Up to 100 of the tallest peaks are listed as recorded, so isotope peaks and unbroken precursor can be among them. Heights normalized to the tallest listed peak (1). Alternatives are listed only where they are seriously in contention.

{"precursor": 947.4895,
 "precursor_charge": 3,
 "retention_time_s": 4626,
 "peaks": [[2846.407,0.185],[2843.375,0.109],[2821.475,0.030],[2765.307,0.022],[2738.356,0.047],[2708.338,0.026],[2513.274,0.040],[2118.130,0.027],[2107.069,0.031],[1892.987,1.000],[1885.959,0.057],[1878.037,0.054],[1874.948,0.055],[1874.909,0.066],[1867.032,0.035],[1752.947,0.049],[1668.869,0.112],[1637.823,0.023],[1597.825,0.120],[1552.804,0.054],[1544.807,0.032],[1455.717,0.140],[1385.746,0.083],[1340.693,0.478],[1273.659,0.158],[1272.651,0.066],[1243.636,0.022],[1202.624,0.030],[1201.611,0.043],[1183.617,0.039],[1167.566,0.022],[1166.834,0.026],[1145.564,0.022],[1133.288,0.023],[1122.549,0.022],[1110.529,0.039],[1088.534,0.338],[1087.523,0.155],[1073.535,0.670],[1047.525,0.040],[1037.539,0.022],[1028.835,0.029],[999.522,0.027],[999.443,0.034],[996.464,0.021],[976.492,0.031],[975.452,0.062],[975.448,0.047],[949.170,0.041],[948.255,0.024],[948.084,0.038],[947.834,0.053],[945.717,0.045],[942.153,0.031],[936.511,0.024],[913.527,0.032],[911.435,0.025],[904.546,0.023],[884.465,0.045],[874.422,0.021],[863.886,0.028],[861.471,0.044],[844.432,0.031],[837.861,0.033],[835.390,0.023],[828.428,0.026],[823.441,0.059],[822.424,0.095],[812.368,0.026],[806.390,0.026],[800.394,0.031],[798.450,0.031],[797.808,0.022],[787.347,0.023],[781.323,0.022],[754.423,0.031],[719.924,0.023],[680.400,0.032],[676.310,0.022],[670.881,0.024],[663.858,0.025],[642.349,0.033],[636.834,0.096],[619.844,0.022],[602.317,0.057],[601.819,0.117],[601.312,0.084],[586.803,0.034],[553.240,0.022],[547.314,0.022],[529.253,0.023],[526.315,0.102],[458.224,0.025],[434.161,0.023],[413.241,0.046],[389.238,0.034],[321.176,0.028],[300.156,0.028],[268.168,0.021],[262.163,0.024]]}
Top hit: LNNNGYEGIIIAIDPAVPEDETLIEK (very likely, 90%)
Mods: none; Calculated monoisotopic mass: 2839.4491 Da; Precursor mass error: -0.9 ppm; Intensity explained: 36%; Backbone bonds with an ion: 12 of 25; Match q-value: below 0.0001; From protein: Calcium-activated chloride channel regulator 1 (CLCA4, Q3SYU0); Taxon: Bos taurus; Measured neutral mass: 2839.447 Da; Residues the ladder does not order: L1-Y6, E7-I9, E19-L23, I24-K26
Matched peaks:
1073.535 y9
1340.693 y12
1088.534 b10
1455.717 y13
1597.825 b15
1668.869 b16
1385.746 b13
1272.651 b12
975.452 b9
1752.947 y16
413.241 EGII internal
1201.611 b11
1183.617 b11-H2O
389.238 y3
586.803 y10^2
976.492 y8
1202.624 b11 13C
300.156 EGI internal
787.347 b7-H2O
676.310 b6
1243.636 y11

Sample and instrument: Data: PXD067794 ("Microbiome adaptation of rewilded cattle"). Source organism: Bos taurus. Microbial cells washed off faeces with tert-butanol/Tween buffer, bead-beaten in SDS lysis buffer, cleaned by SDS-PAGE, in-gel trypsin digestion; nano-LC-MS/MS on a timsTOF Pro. Conditions of this sample: material: feces; setting: rewilded free-ranging herd, forest and coastal foraging; extract: microbial cell protein, in-gel tryptic digest. Enzyme used for proteolysis: trypsin. Measurements were performed with timsTOF Pro as the instrument.